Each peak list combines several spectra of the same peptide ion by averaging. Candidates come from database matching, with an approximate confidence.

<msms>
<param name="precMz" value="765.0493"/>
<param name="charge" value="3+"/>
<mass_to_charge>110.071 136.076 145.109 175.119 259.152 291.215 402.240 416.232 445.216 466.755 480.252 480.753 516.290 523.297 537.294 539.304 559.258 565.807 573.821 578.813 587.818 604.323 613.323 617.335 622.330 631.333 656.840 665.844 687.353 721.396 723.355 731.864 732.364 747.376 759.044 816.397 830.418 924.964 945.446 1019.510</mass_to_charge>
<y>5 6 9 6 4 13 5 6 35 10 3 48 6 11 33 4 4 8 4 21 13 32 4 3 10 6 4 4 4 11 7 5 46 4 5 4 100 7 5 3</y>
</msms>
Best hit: [iTRAQ4plex]-NADNK[iTRAQ4plex]ELTSSDPEGQIMR (prob. 99%)
Modifications: an iTRAQ 4-plex tag on the N-terminus and an iTRAQ 4-plex tag on K5 | Formula: C88[13C]6H157N27[15N]2O35S | Theoretical neutral mass: 2292.1260 Da | Explained intensity: 79% | Cleavages seen: 12 of 17 | Species: Plasmodium falciparum | Residues whose order the peaks leave open: A2-D3, P12-E13, G14-M17
Marked peaks:
m/z 145.109: cleaved tag
m/z 175.119: y1
m/z 259.152: b1
m/z 402.240: int K[iTRAQ4plex]E
m/z 416.232: b5^2+
m/z 445.216: b3
m/z 480.753: b6^2+
m/z 516.290: int NK[iTRAQ4plex]E
m/z 537.294: b7^2+
m/z 559.258: b4
m/z 578.813: b8-H2O^2+
m/z 587.818: b8^2+
m/z 604.323: y5
m/z 622.330: b9-H2O^2+
m/z 631.333: b9^2+
m/z 665.844: b10-H2O^2+
m/z 723.355: b11-H2O^2+
m/z 732.364: b11^2+
m/z 759.044: parent-H2O^3+
m/z 830.418: y7
m/z 924.964: y15^2+
m/z 945.446: y8

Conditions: Sample species: Plasmodium falciparum. MS/MS fragmentation: HCD.